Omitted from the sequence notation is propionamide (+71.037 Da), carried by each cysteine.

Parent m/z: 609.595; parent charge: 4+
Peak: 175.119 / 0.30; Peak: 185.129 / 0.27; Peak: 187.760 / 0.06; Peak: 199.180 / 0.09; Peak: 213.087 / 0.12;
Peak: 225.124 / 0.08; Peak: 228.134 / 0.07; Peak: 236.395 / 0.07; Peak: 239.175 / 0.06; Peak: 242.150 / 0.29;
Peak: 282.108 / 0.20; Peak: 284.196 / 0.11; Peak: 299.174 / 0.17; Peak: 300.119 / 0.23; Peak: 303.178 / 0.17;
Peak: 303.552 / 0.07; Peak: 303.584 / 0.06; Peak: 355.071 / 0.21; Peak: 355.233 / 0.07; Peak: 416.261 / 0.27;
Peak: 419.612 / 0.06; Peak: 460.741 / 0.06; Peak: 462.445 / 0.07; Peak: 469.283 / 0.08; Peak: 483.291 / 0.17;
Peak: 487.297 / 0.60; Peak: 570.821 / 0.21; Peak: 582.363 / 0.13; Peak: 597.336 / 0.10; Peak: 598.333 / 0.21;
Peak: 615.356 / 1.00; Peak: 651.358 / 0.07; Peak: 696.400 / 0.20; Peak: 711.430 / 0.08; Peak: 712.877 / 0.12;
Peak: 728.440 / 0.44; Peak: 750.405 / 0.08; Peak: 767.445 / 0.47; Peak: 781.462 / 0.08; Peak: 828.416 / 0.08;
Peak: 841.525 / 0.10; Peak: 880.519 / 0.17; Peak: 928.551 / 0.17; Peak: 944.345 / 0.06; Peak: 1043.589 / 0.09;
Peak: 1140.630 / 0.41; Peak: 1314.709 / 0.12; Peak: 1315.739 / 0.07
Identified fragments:
- 175.119: y1 +R
- 303.178: y2 +Q
- 416.261: y3 +L
- 487.297: y4 +A
- 615.356: y5 +Q
- 728.440: y6 +L
- 841.525: y7 +L
- 928.551: y8 +S
- 1043.589: y9 +D
- 1140.630: y10 +P
- 570.821: y10++
- 1314.709: y12 +SS
- 185.129: b2 +AL
- 284.196: b3 +V
- 483.291: b5 +QA
- 582.363: b6 +V
- 696.400: b7 +N
- 767.445: b8 +A
- 880.519: b9 +I
- 598.333: y5-NH3
- 712.877: y13-H2O++
- 750.405: b8-NH3
- 213.087: internal PD
- 228.134: internal VQ
- 242.150: internal LQ
- 282.108: internal SPD-H2O
- 300.119: internal SPD
- 355.233: internal ILQ
Match: ALVQAVNAILQSSPDSLLQALQR (high, 99%)
PTMs: none; Calculated mass: 2434.3544 Da; Cleavages seen: 18 of 22; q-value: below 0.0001; From protein: Indoleamine 2,3-dioxygenase 2 (IDO2, E1BPE1); Protein positions: 184-206; Species: Bos taurus; Order taken from the database: A1-L2, Q4-A5, L10-Q11

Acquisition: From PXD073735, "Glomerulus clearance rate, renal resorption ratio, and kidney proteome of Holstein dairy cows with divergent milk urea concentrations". Sample: Bos taurus. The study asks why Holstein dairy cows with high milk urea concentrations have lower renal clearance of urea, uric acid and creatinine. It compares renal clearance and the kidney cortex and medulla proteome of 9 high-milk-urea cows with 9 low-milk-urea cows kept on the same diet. Sample conditions: strain: German Holstein; material: kidney cortex and medulla; medium: total mixed ration, 15% crude protein. The proteins underwent trypsin digestion. Instrument of acquisition: Q Exactive HF.